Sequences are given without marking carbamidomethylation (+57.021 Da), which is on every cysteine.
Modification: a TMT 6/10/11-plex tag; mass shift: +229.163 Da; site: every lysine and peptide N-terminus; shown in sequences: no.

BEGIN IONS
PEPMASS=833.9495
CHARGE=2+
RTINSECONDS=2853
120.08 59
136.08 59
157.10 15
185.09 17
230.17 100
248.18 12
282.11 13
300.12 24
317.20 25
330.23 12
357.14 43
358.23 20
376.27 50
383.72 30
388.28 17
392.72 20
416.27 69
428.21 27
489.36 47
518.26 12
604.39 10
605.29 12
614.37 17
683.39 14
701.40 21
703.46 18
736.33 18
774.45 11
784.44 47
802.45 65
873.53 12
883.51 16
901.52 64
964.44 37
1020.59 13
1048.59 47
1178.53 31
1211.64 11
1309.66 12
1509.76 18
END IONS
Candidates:
1. QCSMLDVDLK: 99%
Modified residues: only the fixed ones; Chemical formula: C65[13C]8H125N15[15N]2O22S2; Theoretical neutral mass: 1665.8836 Da; Precursor error: +0.5 ppm; Explained intensity: 32%; Protein: Rho-associated protein kinase 1 (ROCK1, Q13464); Organism: Homo sapiens; Measured neutral mass: 1665.884 Da
Peak annotations: whole tag at 230.17, a1 at 330.23, b1 at 358.23, y1 at 376.27, y2 at 489.36, b2 at 518.26, y3 at 604.39, b3 at 605.29, y4 at 703.46, b4 at 736.33, b6 at 964.44, b8 at 1178.53, y9 at 1309.66

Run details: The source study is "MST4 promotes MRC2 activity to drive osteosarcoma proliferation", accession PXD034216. The sample derives from Homo sapiens. The sample: strain: SaOS-2; material: osteosarcoma cells; tmt mix: MST4 overexpression and empty vector control, three replicates each. The sample was digested using trypsin. The mass spectrometer used was Orbitrap Fusion, with HCD as the fragmentation method.